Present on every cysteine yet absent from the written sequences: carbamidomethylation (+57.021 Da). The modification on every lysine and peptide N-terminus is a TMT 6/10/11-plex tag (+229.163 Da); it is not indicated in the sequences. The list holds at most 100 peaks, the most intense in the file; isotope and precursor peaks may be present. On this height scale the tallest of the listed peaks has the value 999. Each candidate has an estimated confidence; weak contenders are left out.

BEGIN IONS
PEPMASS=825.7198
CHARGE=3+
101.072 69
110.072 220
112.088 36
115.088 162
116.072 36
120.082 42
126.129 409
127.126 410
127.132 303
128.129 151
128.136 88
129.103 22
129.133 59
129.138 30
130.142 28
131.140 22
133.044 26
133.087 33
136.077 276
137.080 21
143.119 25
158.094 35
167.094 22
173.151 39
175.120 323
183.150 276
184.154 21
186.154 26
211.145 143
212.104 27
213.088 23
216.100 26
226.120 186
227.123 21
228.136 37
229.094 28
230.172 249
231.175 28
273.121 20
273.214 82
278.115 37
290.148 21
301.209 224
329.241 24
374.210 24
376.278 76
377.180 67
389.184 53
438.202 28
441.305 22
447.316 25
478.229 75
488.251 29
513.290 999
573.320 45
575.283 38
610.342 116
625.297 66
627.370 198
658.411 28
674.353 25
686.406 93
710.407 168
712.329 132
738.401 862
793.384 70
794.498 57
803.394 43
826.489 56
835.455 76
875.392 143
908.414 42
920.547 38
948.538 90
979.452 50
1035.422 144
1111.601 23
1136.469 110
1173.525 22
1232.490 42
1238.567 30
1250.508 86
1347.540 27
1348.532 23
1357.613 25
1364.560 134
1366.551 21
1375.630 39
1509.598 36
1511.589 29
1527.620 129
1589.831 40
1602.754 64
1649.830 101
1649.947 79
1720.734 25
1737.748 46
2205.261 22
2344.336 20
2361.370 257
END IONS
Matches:
1) APDPQPLYNNTCYSFTSDR (99%)
Precursor error: +0.0 ppm
Protein: Flavocytochrome C (hcaD, Q0K5T8)
Order taken from the database: P2-D3
Peaks accounted for:
Q immonium	101.07
R-NH3 immonium	112.09
F immonium	120.08
reporter	126.13
reporter	127.13
reporter	127.13
reporter	128.13
reporter	128.14
reporter	129.13
reporter	129.14
reporter	130.14
reporter	131.14
C(cam) immonium	133.04
Y immonium	136.08
Y immonium M+1	137.08
y(1)-NH3	158.09
y(1)	175.12
internal PL-CO	183.15
internal PL-CO M+1	184.15
internal PL	211.15
internal PD	213.09
internal NT	216.10
internal PQ	226.12
internal PQ M+1	227.12
internal NN	229.09
intact tag	230.17
intact tag M+1	231.18
y(2)-NH3	273.12
a(1)	273.21
internal YN	278.12
y(2)	290.15
b(1)	301.21
internal PLY	374.21
y(3)	377.18
y(7)++	438.20
y(4)	478.23
internal PLYN	488.25
b(3)	513.29
b(4)	610.34
y(5)	625.30
a(5)	710.41
y(6)	712.33
b(5)	738.40
b(6)	835.46
y(7)	875.39
a(7)	920.55
b(7)	948.54
y(8)	1035.42
b(8)	1111.60
y(9)	1136.47
y(10)	1250.51
y(11)-NH3	1347.54
y(11)-NH3 M+1	1348.53
y(11)	1364.56
y(12)-H2O	1509.60
y(12)	1527.62
y(14)-NH3	1720.73
y(14)	1737.75

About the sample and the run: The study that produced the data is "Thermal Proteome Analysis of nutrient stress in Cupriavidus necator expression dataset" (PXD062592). The sample was prepared from Cupriavidus necator H16. Sample conditions: strain: H16; material: cells. Digestion protease: trypsin. Analysis was carried out on Q Exactive. Note that fragments of known charge are reported as if singly charged.